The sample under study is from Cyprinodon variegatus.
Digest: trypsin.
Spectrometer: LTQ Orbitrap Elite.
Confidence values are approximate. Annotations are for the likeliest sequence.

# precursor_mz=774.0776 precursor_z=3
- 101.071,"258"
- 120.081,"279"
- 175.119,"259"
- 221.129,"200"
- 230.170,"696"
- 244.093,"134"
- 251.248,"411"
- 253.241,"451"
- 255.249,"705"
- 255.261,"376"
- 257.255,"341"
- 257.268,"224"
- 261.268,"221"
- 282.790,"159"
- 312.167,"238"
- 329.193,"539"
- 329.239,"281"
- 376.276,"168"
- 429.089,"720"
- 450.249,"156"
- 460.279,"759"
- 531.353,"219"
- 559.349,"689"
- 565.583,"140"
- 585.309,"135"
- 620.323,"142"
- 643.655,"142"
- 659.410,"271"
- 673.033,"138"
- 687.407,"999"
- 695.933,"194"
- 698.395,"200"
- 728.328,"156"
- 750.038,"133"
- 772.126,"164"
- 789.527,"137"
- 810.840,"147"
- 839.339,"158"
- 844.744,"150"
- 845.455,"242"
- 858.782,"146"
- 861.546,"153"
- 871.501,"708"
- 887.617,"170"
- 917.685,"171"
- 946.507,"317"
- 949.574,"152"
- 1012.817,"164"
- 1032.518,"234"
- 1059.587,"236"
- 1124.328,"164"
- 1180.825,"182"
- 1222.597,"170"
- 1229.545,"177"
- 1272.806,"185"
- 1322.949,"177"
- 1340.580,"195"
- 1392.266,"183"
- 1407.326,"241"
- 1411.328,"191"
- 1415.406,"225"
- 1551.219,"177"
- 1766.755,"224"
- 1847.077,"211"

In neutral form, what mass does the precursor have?
Evaluating 3 × (m/z − 1.00728) gives 2319.211 Da.

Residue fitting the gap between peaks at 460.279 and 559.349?
The gap comes to 99.070. The residue that fits is valine (V), residue mass 99.068.

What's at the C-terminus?
Arginine, symbol R.

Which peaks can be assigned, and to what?
m/z 175.12: y1 +R
m/z 329.19: y3 +PG
m/z 585.31: y5 +QQ
m/z 698.40: y6 +I
m/z 845.46: y7 +F
m/z 946.51: y8 +T
m/z 1059.59: y9 +L
m/z 329.24: b1 +[TMT6plex]-V
m/z 460.28: b2 +M
m/z 559.35: b3 +V
m/z 687.41: b4 +Q
m/z 1032.52: b7 +TED
m/z 312.17: y3-NH3
m/z 531.35: a3
m/z 659.41: a4
m/z 101.07: imm. Q
m/z 120.08: imm. F
m/z 230.17: tag ion

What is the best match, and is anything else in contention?
[TMT6plex]-VMVQTEDQTLTFIQQPGR [99%]

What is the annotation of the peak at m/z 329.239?
The peak at m/z 329.239 belongs to b1, i.e. the first residue (V), charge 1+.